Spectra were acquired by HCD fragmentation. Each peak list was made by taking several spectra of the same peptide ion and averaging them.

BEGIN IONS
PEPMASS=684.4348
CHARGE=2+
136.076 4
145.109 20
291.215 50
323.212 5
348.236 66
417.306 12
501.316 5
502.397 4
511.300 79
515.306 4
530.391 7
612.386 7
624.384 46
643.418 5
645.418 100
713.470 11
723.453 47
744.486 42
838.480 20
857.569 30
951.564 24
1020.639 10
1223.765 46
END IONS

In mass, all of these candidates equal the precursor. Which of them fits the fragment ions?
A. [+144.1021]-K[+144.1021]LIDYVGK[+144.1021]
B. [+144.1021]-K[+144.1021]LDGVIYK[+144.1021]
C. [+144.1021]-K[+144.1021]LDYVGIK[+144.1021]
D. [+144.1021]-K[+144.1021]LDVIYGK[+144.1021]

Select D ([+144.1021]-K[+144.1021]LDVIYGK[+144.1021]). Compare the matched b and y ions: 7 for A, 7 for B, 7 for C and 13 for D.

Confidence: 0.99
Peak identities: imm. Y = 136.076, cleaved tag = 145.109, y1 = 291.215, y2 = 348.236, b1 = 417.306, a2 = 502.397, y3 = 511.300, b2 = 530.391, y4 = 624.384, b3 = 645.418, y5 = 723.453, b4 = 744.486, y6 = 838.480, b5 = 857.569, y7 = 951.564, b6 = 1020.639